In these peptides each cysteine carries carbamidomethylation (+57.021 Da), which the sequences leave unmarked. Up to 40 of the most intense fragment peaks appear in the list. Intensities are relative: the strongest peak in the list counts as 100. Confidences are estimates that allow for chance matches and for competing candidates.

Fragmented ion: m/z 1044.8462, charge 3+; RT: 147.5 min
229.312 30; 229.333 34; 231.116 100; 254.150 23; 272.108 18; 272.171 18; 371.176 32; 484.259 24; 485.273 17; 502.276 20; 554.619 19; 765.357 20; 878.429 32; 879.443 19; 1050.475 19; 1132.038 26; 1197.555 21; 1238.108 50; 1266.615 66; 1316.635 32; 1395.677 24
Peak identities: 231.116 (b2+); 272.171 (y2+); 484.259 (b5-H2O+); 502.276 (b5+); 765.357 (y6+); 878.429 (y7+); 1050.475 (y9+); 1197.555 (y10+); 1238.108 (y23++); 1266.615 (y24++)
Peptide: MVLSAVGGGVSNVSSLADKYFGDLSNEYPR [0.90]
Formula: C137H214N36O46S | Calculated monoisotopic mass: 3131.5234 Da | Explained intensity: 57% | Bond coverage: 9 of 29 | Protein match: Cytochrome b-c1 complex subunit 1, mitochondrial (ucr-1, P98080) | Residues whose order the peaks leave open: M1-V2, L3-A5, G8-Y20, G22-D23, S25-Y28, P29-R30

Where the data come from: The biological material was derived from Caenorhabditis elegans. The sample: material: whole animals, neuronal proteins labelled by TurboID; genotype: pan-neuronal pkc-1(A160E) gain of function; pan-neuronal TurboID; time: young adult; extract: streptavidin-enriched proteins, total peptides. The protease used was trypsin. Fragmentation by HCD; spectra measured on Q Exactive HF.